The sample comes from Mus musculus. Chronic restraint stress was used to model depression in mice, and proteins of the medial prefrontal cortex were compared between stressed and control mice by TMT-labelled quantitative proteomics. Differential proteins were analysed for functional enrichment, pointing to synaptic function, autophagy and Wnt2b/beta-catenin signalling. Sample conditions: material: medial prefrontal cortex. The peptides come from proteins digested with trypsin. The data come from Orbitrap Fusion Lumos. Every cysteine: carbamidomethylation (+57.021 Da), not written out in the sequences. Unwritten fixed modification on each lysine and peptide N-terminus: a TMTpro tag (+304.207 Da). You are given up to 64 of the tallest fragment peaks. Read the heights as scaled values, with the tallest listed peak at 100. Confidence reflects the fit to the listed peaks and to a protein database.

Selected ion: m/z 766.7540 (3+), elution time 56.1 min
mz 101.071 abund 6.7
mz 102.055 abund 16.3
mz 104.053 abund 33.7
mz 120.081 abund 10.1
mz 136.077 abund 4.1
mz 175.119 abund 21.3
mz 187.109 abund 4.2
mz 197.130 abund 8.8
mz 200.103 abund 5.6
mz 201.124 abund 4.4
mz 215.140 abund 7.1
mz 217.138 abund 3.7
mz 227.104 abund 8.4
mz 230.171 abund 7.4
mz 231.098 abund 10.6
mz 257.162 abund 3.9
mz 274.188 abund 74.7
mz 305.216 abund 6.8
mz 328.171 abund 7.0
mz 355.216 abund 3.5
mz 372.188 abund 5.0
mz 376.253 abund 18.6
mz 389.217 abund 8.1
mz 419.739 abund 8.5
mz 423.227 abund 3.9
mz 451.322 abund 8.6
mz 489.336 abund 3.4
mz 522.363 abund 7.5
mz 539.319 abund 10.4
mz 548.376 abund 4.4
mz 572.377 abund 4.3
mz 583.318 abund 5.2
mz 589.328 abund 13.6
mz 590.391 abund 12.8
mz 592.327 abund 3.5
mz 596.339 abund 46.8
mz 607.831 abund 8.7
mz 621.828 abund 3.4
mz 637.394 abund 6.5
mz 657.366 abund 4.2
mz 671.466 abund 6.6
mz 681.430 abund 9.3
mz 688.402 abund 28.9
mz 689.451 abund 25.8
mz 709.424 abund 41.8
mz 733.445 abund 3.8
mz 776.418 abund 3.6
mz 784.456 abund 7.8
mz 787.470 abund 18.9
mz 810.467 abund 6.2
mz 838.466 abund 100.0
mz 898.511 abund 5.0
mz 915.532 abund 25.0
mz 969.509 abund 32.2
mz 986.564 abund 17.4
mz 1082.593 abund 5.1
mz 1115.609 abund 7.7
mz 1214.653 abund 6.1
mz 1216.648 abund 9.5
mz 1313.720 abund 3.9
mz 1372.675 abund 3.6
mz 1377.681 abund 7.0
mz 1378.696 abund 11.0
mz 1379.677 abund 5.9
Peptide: AYGIEMLTEAQVVTVDVR (prob. 99%)
Chemical formula: C95[13C]7H169N23[15N]2O32S; Theoretical neutral mass: 2297.2262 Da; Protein: Apoptosis-inducing factor 3 (Aifm3, Q3TY86); Residues: 259-276; Species: Mus musculus; Measured neutral mass: 2297.240 Da
Assigned peaks: {"imm. Q": 101.071, "imm. E": 102.055, "imm. M": 104.053, "imm. Y": 136.077, "y1": 175.119, "LT-H2O internal": 197.130, "AQ internal": 200.103, "VT internal": 201.124, "LT internal": 215.140, "TE internal": 231.098, "y2-NH3": 257.162, "y2": 274.188, "cleaved tag": 305.216, "y3-NH3": 372.188, "b1": 376.253, "y3": 389.217, "b2": 539.319, "y5": 589.328, "b3": 596.339, "a4": 681.430, "y6": 688.402, "b4": 709.424, "y7": 787.470, "a5": 810.467, "b5": 838.466, "y8-NH3": 898.511, "y8": 915.532, "b6": 969.509, "y9": 986.564, "b7": 1082.593, "y10": 1115.609, "y11": 1216.648}